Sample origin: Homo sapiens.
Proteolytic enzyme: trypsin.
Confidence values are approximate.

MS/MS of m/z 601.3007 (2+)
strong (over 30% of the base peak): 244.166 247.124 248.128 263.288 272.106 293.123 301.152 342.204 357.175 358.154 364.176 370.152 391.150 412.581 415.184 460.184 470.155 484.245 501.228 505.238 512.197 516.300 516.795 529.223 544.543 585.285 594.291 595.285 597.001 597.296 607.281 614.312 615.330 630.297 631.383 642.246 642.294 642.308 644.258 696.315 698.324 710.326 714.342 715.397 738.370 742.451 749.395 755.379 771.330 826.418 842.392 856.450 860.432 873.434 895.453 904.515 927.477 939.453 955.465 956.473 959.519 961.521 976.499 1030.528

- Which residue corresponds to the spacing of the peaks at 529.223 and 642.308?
  The observed gap, 113.085, agrees with the residue mass of leucine or isoleucine (L/I), 113.084.

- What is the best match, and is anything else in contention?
  INEGDLIAEVE (firm)

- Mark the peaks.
  247.124 = y2+, 357.175 = b3+, 358.154 = y3-H2O+, 501.228 = a5+, 512.197 = b5-NH3+, 529.223 = b5+, 614.312 = a6+, 642.308 = b6+, 738.370 = b7-NH3+, 755.379 = b7+, 826.418 = b8+, 955.465 = b9+, 956.473 = y9-H2O+

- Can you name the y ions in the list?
  y2.

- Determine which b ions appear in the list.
  b3, b5, b6, b7, b8 and b9.

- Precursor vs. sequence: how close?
  The error is -0.5 ppm relative to the theoretical m/z of 601.3010.